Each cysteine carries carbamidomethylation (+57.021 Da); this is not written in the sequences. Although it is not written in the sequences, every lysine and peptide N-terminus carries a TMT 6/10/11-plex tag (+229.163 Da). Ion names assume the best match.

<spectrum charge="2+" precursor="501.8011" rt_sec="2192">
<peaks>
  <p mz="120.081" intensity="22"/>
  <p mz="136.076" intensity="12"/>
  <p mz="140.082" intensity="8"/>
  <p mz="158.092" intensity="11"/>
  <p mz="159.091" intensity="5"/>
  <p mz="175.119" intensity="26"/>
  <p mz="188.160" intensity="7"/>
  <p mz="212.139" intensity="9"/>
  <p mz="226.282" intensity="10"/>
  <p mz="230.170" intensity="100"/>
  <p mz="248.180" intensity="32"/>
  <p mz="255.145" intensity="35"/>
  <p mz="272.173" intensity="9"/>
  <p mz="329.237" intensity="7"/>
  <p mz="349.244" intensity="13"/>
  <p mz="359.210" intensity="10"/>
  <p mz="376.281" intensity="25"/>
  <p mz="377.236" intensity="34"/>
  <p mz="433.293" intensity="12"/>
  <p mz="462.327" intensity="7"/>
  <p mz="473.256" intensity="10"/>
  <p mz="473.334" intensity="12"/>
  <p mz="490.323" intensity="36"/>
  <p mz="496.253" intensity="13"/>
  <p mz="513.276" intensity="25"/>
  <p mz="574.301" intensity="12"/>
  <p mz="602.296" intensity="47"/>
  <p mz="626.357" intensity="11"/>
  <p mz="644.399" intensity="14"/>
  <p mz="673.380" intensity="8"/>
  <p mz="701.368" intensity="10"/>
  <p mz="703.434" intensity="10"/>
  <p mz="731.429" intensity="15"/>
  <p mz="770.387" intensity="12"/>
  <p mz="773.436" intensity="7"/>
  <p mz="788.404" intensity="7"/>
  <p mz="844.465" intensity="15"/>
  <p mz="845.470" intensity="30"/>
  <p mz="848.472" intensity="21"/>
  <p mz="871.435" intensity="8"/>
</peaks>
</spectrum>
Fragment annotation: y1 +R (175.119) | y2 +P (272.173) | y3 +S (359.210) | y5 +PG (513.276) | y6 +L (626.357) | b1 +F (377.236) | b2 +L (490.323) | b4 +PG (644.399) | b5 +S (731.429) | y1-NH3 (158.092) | y2-NH3 (255.145) | y5-NH3 (496.253) | a1 (349.244) | a2 (462.327) | a5 (703.434) | imm. F (120.081) | cleaved tag (230.170)
Ranked matches: {"FLPGSPR": "99%"}
Modified residues: only the fixed ones | Molecular formula: C44[13C]4H76N11[15N]O11 | Precursor error: +1.5 ppm | Explained intensity: 54% | Bond coverage: 5 of 6 | Source protein: Inositol 1,4,5-trisphosphate receptor-interacting protein-like 2 (ITPRIPL2, Q3MIP1) | Location: 74-80 | Stretches of unproven order: P3-G4

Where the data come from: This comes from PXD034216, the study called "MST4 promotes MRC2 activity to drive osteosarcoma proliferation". The origin of the sample is Homo sapiens. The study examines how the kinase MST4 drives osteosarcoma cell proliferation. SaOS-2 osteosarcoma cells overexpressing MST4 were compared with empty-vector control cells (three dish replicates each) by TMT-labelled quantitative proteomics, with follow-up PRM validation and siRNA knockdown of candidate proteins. Sample conditions: strain: SaOS-2; material: osteosarcoma cells; tmt mix: MST4 overexpression and empty vector control, three replicates each. Protease: trypsin. The instrument in this experiment was Orbitrap Fusion; ions were fragmented by HCD.